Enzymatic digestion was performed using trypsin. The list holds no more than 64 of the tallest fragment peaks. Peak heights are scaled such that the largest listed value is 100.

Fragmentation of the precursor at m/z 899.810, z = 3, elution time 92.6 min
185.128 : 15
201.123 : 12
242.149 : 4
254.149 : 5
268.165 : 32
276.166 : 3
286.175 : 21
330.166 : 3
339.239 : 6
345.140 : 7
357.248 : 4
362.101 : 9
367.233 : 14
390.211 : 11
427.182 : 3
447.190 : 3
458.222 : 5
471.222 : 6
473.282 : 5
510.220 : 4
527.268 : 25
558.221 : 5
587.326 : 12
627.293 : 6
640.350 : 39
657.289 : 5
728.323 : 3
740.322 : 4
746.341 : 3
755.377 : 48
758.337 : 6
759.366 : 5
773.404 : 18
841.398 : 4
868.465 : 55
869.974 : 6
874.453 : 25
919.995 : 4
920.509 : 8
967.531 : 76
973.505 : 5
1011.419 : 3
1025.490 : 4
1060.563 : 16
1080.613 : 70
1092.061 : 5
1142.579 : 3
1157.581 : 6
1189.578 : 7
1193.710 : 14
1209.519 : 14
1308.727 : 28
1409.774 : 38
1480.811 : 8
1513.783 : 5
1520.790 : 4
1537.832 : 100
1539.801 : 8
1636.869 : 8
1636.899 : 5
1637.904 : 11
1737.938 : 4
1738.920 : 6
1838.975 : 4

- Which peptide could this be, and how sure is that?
  IATVMDDLTTVGATDIIVLDIHNTR - very strong, 99%

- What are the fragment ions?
  185.128: b2; 201.123: internal TV; 268.165: b3-H2O; 276.166: y2; 286.175: b3; 330.166: internal DLT; 345.140: internal GATD; 362.101: internal MDD; 367.233: b4-H2O; 390.211: y3; 447.190: internal TVMD; 527.268: y4; 640.350: y5; 728.323: b7-H2O; 746.341: b7; 755.377: y6; 868.465: y7; 919.995: y17²⁺; 967.531: y8; 1080.613: y9; 1142.579: b11-H2O; 1308.727: y11; 1409.774: y12; 1480.811: y13; 1537.832: y14; 1636.899: y15; 1737.938: y16

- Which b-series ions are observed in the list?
  b2, b3 and b7.

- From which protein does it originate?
  ATP phosphoribosyltransferase (SMACR_02770, A0A8S8ZZE3), residues 309 to 333.

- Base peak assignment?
  Identity of m/z 1537.832: y14 - the last 14 residues (GATDIIVLDIHNTR), charge 1+.

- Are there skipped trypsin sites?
  No missed cleavages.